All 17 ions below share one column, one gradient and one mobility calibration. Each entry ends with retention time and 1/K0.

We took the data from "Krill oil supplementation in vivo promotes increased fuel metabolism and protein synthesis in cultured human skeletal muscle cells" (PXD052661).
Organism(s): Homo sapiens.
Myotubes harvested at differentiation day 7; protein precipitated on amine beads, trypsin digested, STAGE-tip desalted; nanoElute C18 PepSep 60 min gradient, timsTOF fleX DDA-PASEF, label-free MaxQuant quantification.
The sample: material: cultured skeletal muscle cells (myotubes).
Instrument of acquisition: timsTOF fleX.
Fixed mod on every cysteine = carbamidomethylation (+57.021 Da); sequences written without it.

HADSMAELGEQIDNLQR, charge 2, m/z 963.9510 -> 1/K0 1.037, RT 29.1 min
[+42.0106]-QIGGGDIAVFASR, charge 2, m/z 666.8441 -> 1/K0 0.890, RT 25.3 min
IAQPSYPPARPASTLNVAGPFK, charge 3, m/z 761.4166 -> 1/K0 0.868, RT 29.3 min
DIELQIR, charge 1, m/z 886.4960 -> 1/K0 1.250, RT 25.8 min
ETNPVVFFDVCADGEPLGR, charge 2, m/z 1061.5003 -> 1/K0 1.092, RT 47.1 min
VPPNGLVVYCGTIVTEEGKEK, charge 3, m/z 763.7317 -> 1/K0 0.931, RT 29.0 min
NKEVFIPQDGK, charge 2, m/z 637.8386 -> 1/K0 0.857, RT 13.0 min
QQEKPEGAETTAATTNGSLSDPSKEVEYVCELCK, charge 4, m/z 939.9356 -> 1/K0 1.046, RT 29.5 min
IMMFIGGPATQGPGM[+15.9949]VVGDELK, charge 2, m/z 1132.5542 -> 1/K0 1.142, RT 44.7 min
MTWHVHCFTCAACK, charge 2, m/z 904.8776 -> 1/K0 1.030, RT 18.4 min
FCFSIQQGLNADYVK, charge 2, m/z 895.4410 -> 1/K0 1.011, RT 38.9 min
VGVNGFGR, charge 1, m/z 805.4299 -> 1/K0 1.191, RT 14.3 min
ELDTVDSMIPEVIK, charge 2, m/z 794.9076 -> 1/K0 0.961, RT 43.4 min
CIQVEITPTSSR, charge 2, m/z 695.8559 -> 1/K0 0.889, RT 21.8 min
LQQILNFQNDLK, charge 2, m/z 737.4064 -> 1/K0 0.946, RT 34.3 min
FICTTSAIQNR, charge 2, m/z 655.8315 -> 1/K0 0.899, RT 17.7 min
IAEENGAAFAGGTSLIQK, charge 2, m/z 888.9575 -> 1/K0 1.012, RT 27.3 min